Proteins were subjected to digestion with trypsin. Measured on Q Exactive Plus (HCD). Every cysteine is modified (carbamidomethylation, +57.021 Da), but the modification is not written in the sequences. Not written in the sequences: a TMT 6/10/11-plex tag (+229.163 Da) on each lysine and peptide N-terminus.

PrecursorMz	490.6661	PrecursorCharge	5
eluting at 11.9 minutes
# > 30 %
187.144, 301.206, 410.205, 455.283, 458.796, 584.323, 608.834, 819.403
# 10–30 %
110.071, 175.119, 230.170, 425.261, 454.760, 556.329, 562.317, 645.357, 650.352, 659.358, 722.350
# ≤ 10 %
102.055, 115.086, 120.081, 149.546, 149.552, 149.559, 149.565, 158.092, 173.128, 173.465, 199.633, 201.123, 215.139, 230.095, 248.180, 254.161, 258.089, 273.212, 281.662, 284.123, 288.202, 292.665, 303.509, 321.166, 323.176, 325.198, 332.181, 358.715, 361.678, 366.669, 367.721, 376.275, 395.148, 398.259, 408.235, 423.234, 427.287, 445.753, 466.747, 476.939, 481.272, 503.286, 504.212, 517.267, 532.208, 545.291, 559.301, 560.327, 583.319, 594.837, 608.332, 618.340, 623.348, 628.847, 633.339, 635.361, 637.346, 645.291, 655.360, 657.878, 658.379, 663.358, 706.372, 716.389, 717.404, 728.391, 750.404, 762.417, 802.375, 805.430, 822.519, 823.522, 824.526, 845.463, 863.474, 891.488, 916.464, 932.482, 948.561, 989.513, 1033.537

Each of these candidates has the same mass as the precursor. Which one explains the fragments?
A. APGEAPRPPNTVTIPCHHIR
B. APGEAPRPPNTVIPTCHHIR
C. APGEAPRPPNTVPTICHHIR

Best fit: A
Ion types: b and y; matched: 22 for A, 18 for B and 18 for C.

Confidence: almost certain
Peaks accounted for: 819.403: y(6); 410.205: y(6)++; 584.323: b(4); 301.206: b(1); 608.834: b(10)++; 187.144: int TI-CO; 455.283: b(3); 562.317: y(4); 659.358: b(11)++; 650.352: b(11)-H2O++; 722.350: y(5); 175.119: y(1); 230.170: whole tag; 425.261: y(3); 454.760: b(7)++; 556.329: a(4); 110.071: immonium H; 273.212: a(1); 655.360: b(5); 1033.537: y(8); 637.346: b(5)-H2O; 254.161: int PR; 663.358: int PRPPNT; 361.678: y(5)++; 288.202: y(2); 230.095: int PC-CO; 532.208: int PCHH; 102.055: immonium E; 173.128: int TV-CO; 281.662: y(4)++; 258.089: int PC; 645.291: int PCHHI; 802.375: y(6)-NH3; 215.139: int TI; 408.235: y(3)-NH3; 503.286: b(8)++; 932.482: y(7); 395.148: int PCH; 201.123: int TV; 466.747: y(7)++; 989.513: y(17)-NH3++; 750.404: b(13)-H2O++; 891.488: b(7)-NH3; 517.267: y(8)++; 545.291: y(4)-NH3; 284.123: int PGE; 427.287: a(3); 398.259: b(2); 158.092: y(1)-NH3; 325.198: int APR; 445.753: b(7)-H2O++